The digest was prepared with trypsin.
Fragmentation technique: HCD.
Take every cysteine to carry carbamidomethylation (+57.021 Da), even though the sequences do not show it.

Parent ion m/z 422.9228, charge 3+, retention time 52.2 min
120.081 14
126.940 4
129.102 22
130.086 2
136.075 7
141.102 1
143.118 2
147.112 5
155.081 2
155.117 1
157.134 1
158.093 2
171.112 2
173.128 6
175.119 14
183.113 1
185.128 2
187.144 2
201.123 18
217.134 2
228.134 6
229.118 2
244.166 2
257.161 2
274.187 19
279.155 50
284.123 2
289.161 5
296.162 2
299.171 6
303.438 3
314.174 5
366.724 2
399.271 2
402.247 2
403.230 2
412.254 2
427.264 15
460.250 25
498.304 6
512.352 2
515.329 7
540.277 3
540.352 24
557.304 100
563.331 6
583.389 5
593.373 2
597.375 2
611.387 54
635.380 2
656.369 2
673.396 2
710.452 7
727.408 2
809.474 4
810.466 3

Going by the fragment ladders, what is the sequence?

The neutral mass calculated from the precursor m/z 422.9228 and charge 3+ is 1265.747 Da.

Starting from water plus a proton (19.018), the y series reads from the C-terminus:
y1 175.119: +156.101 = R
y2 274.187: +99.068 = V
y3 403.230: +129.043 = E
y4 460.250: +57.020 = G
y5 557.304: +97.054 = P
y6 656.369: +99.065 = V
y7 727.408: +71.039 = A
MH+ exceeds the last y ion by 539.35, corresponding to an unassigned stretch

Reading the b ions from the N-terminus, with a proton (1.007) as the start:
b(n) 427.264: +426.257 = an unassigned stretch
b(n) 540.352: +113.088 = L/I
b(n) 611.387: +71.035 = A
b(n) 710.452: +99.065 = V

Putting the steps together: [426.257 Da]LAVPGEVR. This is not a full sequence. L = Leu or Ile.

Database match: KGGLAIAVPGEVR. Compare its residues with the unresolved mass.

426.257: KGGLA, 426.259 by calculation
The whole peptide comes to 1265.746 Da, against 1265.747 measured.

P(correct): 99%
Interpreted peaks: 175.119 is y(1)+, 274.187 is y(2)+, 403.230 is y(3)+, 460.250 is y(4)+, 557.304 is y(5)+, 279.155 is y(5)++, 656.369 is y(6)+, 727.408 is y(7)+, 427.264 is b(5)+, 540.352 is b(6)+, 611.387 is b(7)+, 710.452 is b(8)+, 158.093 is y(1)-NH3+, 257.161 is y(2)-NH3+, 540.277 is y(5)-NH3+, 593.373 is b(7)-H2O+, 399.271 is a(5)+, 512.352 is a(6)+, 583.389 is a(7)+, 143.118 is int(GL-CO), 155.081 is int(PG), 157.134 is int(LA-CO), 171.112 is int(GL), 185.128 is int(LA), 201.123 is int(EV-CO), 228.134 is int(GGL), 229.118 is int(EV), 284.123 is int(PGE), 299.171 is int(GGLA)